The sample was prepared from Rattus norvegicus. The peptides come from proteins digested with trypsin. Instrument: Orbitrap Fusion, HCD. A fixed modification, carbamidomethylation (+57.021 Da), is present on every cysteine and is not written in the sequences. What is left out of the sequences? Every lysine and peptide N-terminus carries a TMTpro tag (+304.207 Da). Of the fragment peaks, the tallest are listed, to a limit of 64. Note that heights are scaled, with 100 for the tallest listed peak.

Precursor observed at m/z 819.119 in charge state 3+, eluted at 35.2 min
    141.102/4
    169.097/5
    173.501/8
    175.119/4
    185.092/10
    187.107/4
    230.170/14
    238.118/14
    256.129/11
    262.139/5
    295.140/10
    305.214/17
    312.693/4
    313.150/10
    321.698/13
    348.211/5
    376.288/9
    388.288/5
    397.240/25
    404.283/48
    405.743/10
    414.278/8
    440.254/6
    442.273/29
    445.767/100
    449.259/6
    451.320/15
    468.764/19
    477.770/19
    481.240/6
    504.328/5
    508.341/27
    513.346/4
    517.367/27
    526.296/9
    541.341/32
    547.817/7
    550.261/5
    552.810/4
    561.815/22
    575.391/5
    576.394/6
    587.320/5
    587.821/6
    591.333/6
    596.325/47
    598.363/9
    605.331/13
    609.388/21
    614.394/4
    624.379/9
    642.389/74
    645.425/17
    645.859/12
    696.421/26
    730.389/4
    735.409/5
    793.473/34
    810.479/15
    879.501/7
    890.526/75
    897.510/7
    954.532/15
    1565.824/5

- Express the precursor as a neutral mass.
  Taking the proton mass 1.00728 off the m/z and then multiplying by 3 gives 2454.335 Da.

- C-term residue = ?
  Lysine, K.

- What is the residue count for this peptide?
  Length: 20 residues.

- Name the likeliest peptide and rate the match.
  HVTPASGPASVAADPPSTGK (confident, 99%)

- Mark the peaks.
  445.77 (y6++) | 890.53 (y6+) | 642.39 (b3+) | 596.33 (b10-H2O++) | 793.47 (y5+) | 541.34 (b2+) | 442.27 (b1+) | 508.34 (y2+) | 696.42 (y4+) | 397.24 (y5++) | 561.82 (b9++) | 609.39 (y3+) | 477.77 (b7++) | 468.76 (b7-H2O++) | 305.21 (tag ion) | 451.32 (y1+) | 810.48 (b5+) | 954.53 (b7+) | 238.12 (int PAS-H2O) | 605.33 (b10++) | 321.70 (b3++) | 645.86 (b11-H2O++) | 256.13 (int PAS) | 313.15 (int PASG) | 405.74 (b5++) | 185.09 (int PS) | 526.30 (b8++) | 624.38 (b3-H2O+) | 414.28 (a1+) | 879.50 (b6-H2O+) | 897.51 (b6+) | 440.25 (b6-H2O++) | 449.26 (b6++) | 481.24 (int PASGPA) | 169.10 (int PA) | 1565.82 (b14+) | 513.35 (a2+) | 312.69 (b3-H2O++) | 552.81 (b9-H2O++) | 141.10 (int PA-CO) | 187.11 (int SV) | 614.39 (a3+)

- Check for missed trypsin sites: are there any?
  The peptide contains none.